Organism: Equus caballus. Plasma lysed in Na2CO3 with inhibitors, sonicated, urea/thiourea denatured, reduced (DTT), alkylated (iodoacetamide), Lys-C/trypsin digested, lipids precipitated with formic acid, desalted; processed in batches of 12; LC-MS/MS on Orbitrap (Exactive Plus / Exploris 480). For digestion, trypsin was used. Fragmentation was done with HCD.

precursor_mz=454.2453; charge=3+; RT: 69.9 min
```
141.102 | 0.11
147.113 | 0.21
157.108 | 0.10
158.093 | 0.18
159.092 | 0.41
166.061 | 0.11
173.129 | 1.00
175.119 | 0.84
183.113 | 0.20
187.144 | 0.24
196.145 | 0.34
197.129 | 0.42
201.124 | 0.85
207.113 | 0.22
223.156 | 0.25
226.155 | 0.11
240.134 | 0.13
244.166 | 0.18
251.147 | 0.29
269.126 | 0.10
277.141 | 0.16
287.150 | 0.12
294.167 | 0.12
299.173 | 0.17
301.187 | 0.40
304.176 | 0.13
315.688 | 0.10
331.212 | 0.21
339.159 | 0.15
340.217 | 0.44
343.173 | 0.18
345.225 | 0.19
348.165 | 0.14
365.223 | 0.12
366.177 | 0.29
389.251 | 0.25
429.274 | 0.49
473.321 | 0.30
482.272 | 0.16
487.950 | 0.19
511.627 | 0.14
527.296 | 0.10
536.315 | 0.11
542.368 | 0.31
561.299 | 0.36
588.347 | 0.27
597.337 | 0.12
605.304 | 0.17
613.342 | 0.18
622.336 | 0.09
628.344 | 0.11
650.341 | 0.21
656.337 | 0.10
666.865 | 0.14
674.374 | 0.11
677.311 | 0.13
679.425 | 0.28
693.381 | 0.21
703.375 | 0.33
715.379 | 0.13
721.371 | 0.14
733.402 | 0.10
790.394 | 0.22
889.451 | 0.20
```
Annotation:
y1+ +R: 175.119
y4+ +GKI: 473.321
y5+ +D: 588.347
y6+ +D: 703.375
y7+ +W: 889.451
b2+ +SI: 201.124
y1-H2O+: 157.108
y1-NH3+: 158.093
y11-H2O++: 628.344
b2-H2O+: 183.113
a2+: 173.129
W immonium: 159.092
Sequence: SIISAWDDGKIR - 98%
Modified residues: none
Molecular formula: C60H97N17O19
Calculated monoisotopic mass: 1359.7147 Da
Mass error: -0.4 ppm
Share of listed intensity explained: 32%
Cleavages seen: 6 of 11
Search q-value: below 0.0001
Residues the ladder does not order: S1-I2, I3-A5, G9-I11